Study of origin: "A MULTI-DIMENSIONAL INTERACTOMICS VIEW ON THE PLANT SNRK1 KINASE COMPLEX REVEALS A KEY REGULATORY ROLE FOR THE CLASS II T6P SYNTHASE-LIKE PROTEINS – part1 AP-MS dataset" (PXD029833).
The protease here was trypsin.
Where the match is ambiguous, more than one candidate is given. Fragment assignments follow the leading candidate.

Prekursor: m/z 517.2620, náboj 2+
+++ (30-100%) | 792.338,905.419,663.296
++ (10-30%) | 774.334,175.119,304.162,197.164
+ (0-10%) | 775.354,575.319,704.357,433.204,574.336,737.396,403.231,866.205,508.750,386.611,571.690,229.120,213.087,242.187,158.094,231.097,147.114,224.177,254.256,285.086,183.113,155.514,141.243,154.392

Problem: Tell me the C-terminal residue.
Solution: Arginine, i.e. R.

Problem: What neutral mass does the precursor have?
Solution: Neutral mass: 1032.509 Da; formula: (m/z − 1.00728) × 2.

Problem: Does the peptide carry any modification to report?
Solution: No, none to report.

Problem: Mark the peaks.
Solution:
175.119	y1 +R
304.162	y2 +E
433.204	y3 +E
663.296	y5 +TE
792.338	y6 +E
905.419	y7 +I
242.187	b2 +KI
158.094	y1-17
774.334	y6-18
224.177	b2-18
508.750	precursor-17^2+
213.087	int ET-18
231.097	int ET

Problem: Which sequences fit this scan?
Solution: KIETEEER (almost certain)

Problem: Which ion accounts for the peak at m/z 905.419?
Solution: Assignment for m/z 905.419: y7, i.e. the last 7 residues (IETEEER), charge 1+.

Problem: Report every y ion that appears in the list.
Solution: y1, y2, y3, y5, y6 and y7.

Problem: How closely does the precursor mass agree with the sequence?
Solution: Using the theoretical m/z of 517.2617, one obtains an error of +0.7 ppm.

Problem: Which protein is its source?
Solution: Protein PAF1 homolog (VIP2, F4HQA1), residues 129 to 136 (other genes whose proteins hold it: 2).